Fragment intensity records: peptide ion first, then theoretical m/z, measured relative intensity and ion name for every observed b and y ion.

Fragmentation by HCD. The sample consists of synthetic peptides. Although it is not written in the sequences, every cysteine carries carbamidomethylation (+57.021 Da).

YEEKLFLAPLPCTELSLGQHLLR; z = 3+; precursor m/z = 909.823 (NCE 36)
175.1190	19	y1
269.6766	4	y4^2
288.2030	15	y2
293.1132	28	b2
362.2166	3	y6^2
401.2871	12	y3
418.7587	2	y7^2
422.1558	14	b3
462.2747	7	y8^2
518.8167	2	y9^2
538.3460	20	y4
546.2922	3	b9^2
550.2507	8	b4
633.8619	2	y11^2
663.3348	26	b5
666.4045	10	y5
713.8772	6	y12^2
723.4260	70	y6
762.4036	44	y13^2
810.4033	18	b6
836.5101	32	y7
867.4720	2	y15^2
902.9905	2	y16^2
923.5421	100	y8
994.5244	37	b8
1036.6262	51	y9
1091.5771	5	b9
1165.6688	29	y10
1204.6613	19	b10
1266.7164	44	y11
1426.7471	21	y12
1523.7999	64	y13
1636.8839	3	y14
1733.9366	6	y15

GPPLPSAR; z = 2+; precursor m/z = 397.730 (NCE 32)
155.0815	31	b2
175.1190	7	y1
252.1343	12	b3
365.2183	2	b4
369.2189	2	y7^2
430.2408	36	y4
543.3250	8	y5
640.3777	100	y6

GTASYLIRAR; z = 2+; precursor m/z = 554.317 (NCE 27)
159.0764	35	b2
175.1190	96	y1
246.1561	28	y2
317.1456	24	b4
402.2572	24	y3
439.7640	38	y7^2
475.2825	46	y8^2
515.3412	24	y4
525.8063	17	y9^2
593.2930	18	b6
628.4253	35	y5
862.4781	51	b8
878.5207	38	y7
933.5153	100	b9

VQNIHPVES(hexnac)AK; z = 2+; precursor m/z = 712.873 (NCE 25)
147.1128	10	y1
228.1343	61	b2
342.1772	60	b3
455.2613	36	b4
592.3202	100	b5
599.3091	37	y9^2
833.4251	61	y6
917.4839	20	b8
970.4840	48	y7

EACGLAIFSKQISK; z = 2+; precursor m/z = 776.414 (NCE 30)
147.1128	13	y1
201.0870	6	b2
234.1448	49	y2
347.2289	16	y3
361.1176	16	b3
418.1391	19	b4
419.2451	2	y7^2
475.2875	17	y4
511.3057	7	y9^2
531.2231	22	b5
567.8477	4	y10^2
596.3585	10	y11^2
602.2603	29	b6
603.3824	11	y5
676.3738	69	y12^2
690.4145	35	y6
711.8923	17	y13^2
715.3444	13	b7
837.4828	95	y7
862.4128	4	b8
950.5670	68	y8
1021.6041	100	y9
1077.5398	2	b10
1134.6881	15	y10
1191.7096	38	y11
1205.5983	11	b11
1318.6824	12	b12
1351.7402	9	y12

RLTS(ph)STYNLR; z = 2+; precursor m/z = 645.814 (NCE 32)
175.1190	100	y1
270.1924	28	b2
288.2030	18	y2
371.2401	15	b3
402.2459	18	y3
565.3093	27	y4
666.3569	17	y5
753.3890	78	y6
889.3815	5	b7
920.3873	7	y7
1003.4244	13	b8
1116.5085	7	b9

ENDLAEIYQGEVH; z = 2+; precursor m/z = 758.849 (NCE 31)
156.0768	100	y1
244.0928	5	b2
255.1452	13	y2
359.1198	25	b3
441.2092	14	y4
472.2038	3	b4
543.2409	5	b5
569.2678	6	y5
672.2835	4	b6
732.3311	31	y6
845.4152	13	y7
974.4578	20	y8
1045.4949	23	y9
1158.5790	4	y10
1273.6060	3	y11

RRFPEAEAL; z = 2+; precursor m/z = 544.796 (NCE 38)
132.1019	48	y1
203.1390	36	y2
279.1690	4	b4^2
313.2095	9	b2
343.6903	70	b5^2
379.2088	20	b6^2
443.7301	100	b7^2
460.2779	7	b3
479.2487	19	b8^2
629.3141	9	y6
686.3733	4	b5
757.4104	5	b6
886.4530	8	b7
932.4836	3	y8

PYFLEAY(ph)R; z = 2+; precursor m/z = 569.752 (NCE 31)
175.1190	6	y1
261.1234	53	b2
408.1918	23	b3
418.1486	5	y2
489.1857	19	y3
521.2758	2	b4
618.2283	22	y4
650.3184	2	b5
731.3124	51	y5
878.3808	100	y6
1041.4441	39	y7

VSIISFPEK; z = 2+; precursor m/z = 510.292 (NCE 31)
147.1128	17	y1
187.1077	46	b2
276.1554	3	y2
300.1918	11	b3
360.7000	3	y6^2
373.2082	96	y3
413.2758	2	b4
520.2766	22	y4
607.3086	91	y5
720.3926	100	y6
833.4767	52	y7
920.5088	58	y8

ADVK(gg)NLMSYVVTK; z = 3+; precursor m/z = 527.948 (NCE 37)
147.1128	38	y1
187.0713	19	b2
248.1605	62	y2
286.1397	7	b3
347.2289	54	y3
446.2973	35	y4
528.2776	15	b4
609.3607	22	y5
642.3206	17	b5
696.3926	100	y6
698.3868	10	y11^2
755.4046	21	b6
827.4332	28	y7
940.5172	6	y8
1054.5602	6	y9

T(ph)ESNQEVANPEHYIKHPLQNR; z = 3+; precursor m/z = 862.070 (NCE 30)
175.1190	5	y1
311.0639	3	b2
382.7117	15	y6^2
417.2205	3	y3
446.7592	6	y7^2
503.3012	3	y8^2
584.8329	8	y9^2
627.3573	71	y5
653.3624	29	y10^2
764.4162	53	y6
766.4100	71	y12^2
823.4315	69	y13^2
858.9501	100	y14^2
892.5112	28	y7
908.4843	67	y15^2
973.0056	73	y16^2
1005.5952	14	y8
1037.0349	26	y17^2
1094.0563	49	y18^2
1137.5724	27	y19^2
1168.6586	10	y9
1202.0936	7	y20^2
1305.7174	4	y10